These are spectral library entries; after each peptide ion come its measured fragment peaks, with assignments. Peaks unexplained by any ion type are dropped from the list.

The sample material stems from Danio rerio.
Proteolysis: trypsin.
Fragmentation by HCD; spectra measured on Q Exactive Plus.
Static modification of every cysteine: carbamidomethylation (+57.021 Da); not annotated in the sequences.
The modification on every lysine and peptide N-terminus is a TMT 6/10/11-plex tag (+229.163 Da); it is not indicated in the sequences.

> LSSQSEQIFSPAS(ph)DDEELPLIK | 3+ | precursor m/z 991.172
101.071 2 Q immonium
102.055 3 E immonium
120.081 11 F immonium
141.101 2 internal PA-CO
157.097 2 internal SP-CO
169.097 3 internal PA
183.149 6 internal LP-CO
185.092 2 internal SP
199.071 2 internal SE-H2O
211.143 8 internal LP
217.081 2 internal SE
230.170 16 intact tag
336.094 2 internal PAS(ph)
343.253 4 b(1)
350.250 6 y(4)++
376.274 43 y(1)
430.285 2 b(2)
489.358 20 y(2)
517.317 2 b(3)
566.147 3 internal PAS(ph)DD
602.440 7 y(3)
645.372 9 b(4)
699.494 100 y(4)
732.408 5 b(5)
769.415 9 y(12)-H3PO4++
769.916 10 y(12)-H3PO4++ isotope
812.577 15 y(5)
812.931 3 y(13)-H3PO4++
861.447 11 b(6)
941.616 5 y(6)
961.510 3 a(7)
989.506 29 b(7)
1070.670 4 y(7)
1074.594 3 a(8)
1102.589 26 b(8)
1249.659 21 b(9)
1300.706 2 y(9)
1308.687 3 a(10)
1309.692 3 a(10) isotope
1318.684 6 b(10)-H2O
1336.691 20 b(10)
1537.820 3 y(12)-H3PO4
Match probability: 98%

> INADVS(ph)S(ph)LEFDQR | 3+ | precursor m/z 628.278
120.080 24 F immonium
175.118 13 y(1)
230.169 24 intact tag
286.149 6 y(2)-NH3
303.176 100 y(2)
343.252 12 b(1)
418.203 10 y(3)
457.293 16 b(2)
528.331 13 b(3)
565.269 37 y(4)
643.357 89 b(4)
676.302 5 y(5)-H2O
694.312 34 y(5)
742.425 11 b(5)
807.393 11 y(6)
Match probability: 99%

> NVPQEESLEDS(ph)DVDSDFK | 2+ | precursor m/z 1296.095
226.120 2 internal PQ
230.170 22 intact tag
316.217 5 a(1)
344.212 44 b(1)
355.163 2 internal PQE
376.275 14 y(1)
415.285 32 a(2)
443.280 64 b(2)
523.343 41 y(2)
540.338 2 b(3)
638.369 4 y(3)
640.398 2 a(4)
668.391 7 b(4)
707.390 2 y(4)-H2O
725.401 27 y(4)
769.440 2 a(5)
797.433 8 b(5)
840.425 6 y(5)
898.485 2 a(6)
926.475 10 b(6)
939.495 11 y(6)
995.496 2 b(7)-H2O
1013.507 3 b(7)
1025.960 3 y(16)-H3PO4++
1054.524 6 y(7)
1123.545 7 y(8)-H3PO4
1126.591 4 b(8)
1221.525 3 y(8)
1247.102 100 p-H3PO4++
1255.640 4 b(9)
1287.090 5 p-H2O++
1352.647 2 b(10)-H2O
1367.614 3 y(10)-H3PO4
1370.662 6 b(10)
1439.676 2 b(11)-H3PO4
1440.680 2 b(11)-H3PO4 isotope
1480.696 2 y(11)-H3PO4
1554.704 3 b(12)-H3PO4
1567.728 3 y(12)-H3PO4
1665.695 2 y(12)
1696.764 2 y(13)-H3PO4
1768.795 4 b(14)-H3PO4
1970.875 3 b(16)-H3PO4
2050.931 8 y(16)-H3PO4
2148.882 2 y(16)
Match probability: 99%

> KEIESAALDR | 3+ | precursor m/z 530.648
102.055 10 E immonium
112.087 11 R-NH3 immonium
158.092 10 y(1)-NH3
175.118 100 y(1)
230.169 77 intact tag
273.118 9 y(2)-NH3
294.216 7 b(1)++
358.737 40 b(2)++
415.279 11 b(3)++
479.800 21 b(4)++
523.315 20 b(5)++
524.641 7 p-H2O+++
558.834 34 b(6)++
594.353 45 b(7)++
632.332 15 y(6)
650.894 11 b(8)++
708.407 47 b(9)++
761.375 11 y(7)
874.461 8 y(8)
1003.500 7 y(9)
Match probability: 99%

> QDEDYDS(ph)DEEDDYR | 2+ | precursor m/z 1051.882
112.087 1 R-NH3 immonium
136.075 3 Y immonium
158.092 2 y(1)-NH3
175.118 11 y(1)
230.169 10 intact tag
321.154 4 y(2)-NH3
330.232 4 a(1)
338.180 71 y(2)
358.227 7 b(1)
435.197 1 y(3)-H2O
436.180 2 y(3)-NH3
453.207 12 y(3)
473.253 15 b(2)
551.206 1 y(4)-NH3
568.233 3 y(4)
602.296 4 b(3)
697.274 3 y(5)
717.321 22 b(4)
808.301 2 y(6)-H2O
826.318 11 y(6)
852.393 1 a(5)
880.381 4 b(5)
941.341 2 y(7)
995.410 10 b(6)
1002.887 100 p-H3PO4++
1010.364 5 y(8)-H3PO4
1064.426 3 b(7)-H3PO4
1108.344 2 y(8)
1125.387 2 y(9)-H3PO4
1179.459 8 b(8)-H3PO4
1288.456 7 y(10)-H3PO4
1403.474 1 y(11)-H3PO4
1532.511 3 y(12)-H3PO4
1552.558 4 b(11)-H3PO4
1647.558 2 y(13)-H3PO4
1667.594 8 b(12)-H3PO4
Match probability: 99%